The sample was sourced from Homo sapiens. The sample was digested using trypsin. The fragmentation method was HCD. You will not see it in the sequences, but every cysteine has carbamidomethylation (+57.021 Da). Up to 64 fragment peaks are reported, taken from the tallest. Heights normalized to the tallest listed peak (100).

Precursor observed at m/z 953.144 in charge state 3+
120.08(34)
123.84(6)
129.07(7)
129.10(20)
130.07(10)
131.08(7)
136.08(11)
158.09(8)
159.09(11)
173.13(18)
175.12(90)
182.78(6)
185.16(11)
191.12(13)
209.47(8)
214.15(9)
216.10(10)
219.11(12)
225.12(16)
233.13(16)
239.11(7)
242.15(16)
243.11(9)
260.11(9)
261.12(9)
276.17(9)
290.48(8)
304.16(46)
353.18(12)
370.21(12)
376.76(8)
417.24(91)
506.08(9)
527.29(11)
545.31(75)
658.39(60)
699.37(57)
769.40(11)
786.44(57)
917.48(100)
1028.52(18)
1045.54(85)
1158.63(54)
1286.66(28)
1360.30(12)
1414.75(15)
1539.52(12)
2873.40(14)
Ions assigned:
129.07 → int. AG
131.08 → a2
158.09 → y1-NH3
175.12 → y1
214.15 → int. QL-CO
216.10 → b3
242.15 → int. QL
243.11 → int. GGQ
260.11 → int. QM
304.16 → y2
370.21 → int. QLQ
417.24 → y3
527.29 → y4-H2O
545.31 → y4
658.39 → y5
786.44 → y6
917.48 → y7
1028.52 → y8-NH3
1045.54 → y8
1158.63 → y9
1414.75 → y11
Assignment: SAGGQLNSSGPSASQLQQLQMQLQLER selected as M+1 - fairly confident
Chemical formula: C117H198N38O43S
Calculated monoisotopic mass: 2855.4196 Da
Matched intensity: 67%
Protein's organism: Homo sapiens
Residues the ladder does not order: S1-G3, G4-L16